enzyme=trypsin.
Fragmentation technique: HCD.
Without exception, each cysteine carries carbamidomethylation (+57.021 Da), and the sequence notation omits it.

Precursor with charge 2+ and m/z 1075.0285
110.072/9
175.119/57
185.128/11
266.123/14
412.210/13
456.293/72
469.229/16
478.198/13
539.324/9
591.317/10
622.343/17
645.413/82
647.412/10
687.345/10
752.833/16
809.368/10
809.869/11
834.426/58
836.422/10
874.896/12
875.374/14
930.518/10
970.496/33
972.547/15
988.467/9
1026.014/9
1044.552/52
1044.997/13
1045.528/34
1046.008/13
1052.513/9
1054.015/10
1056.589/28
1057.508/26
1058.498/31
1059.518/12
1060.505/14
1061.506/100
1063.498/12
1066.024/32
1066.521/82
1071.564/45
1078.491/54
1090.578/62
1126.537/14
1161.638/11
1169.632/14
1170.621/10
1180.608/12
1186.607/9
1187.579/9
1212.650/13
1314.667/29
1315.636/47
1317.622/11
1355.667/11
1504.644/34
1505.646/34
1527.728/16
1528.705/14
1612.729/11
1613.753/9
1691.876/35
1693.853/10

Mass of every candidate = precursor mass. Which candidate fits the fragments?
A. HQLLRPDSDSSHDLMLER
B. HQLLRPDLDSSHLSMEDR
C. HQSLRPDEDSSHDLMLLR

C, sequence HQSLRPDEDSSHDLMLLR.

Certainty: 0.99
Identified fragments: 110.072 -> imm H; 175.119 -> y1; 266.123 -> b2; 622.343 -> b5; 645.413 -> y5; 752.833 -> b13++; 809.368 -> b14++; 809.869 -> b14++ M+1; 834.426 -> b7; 874.896 -> b15++; 1066.024 -> precursor-H2O++; 1066.521 -> precursor-NH3++; 1071.564 -> y9; 1078.491 -> b9; 1186.607 -> y10; 1315.636 -> y11; 1504.644 -> b13; 1505.646 -> b13 M+1; 1527.728 -> y13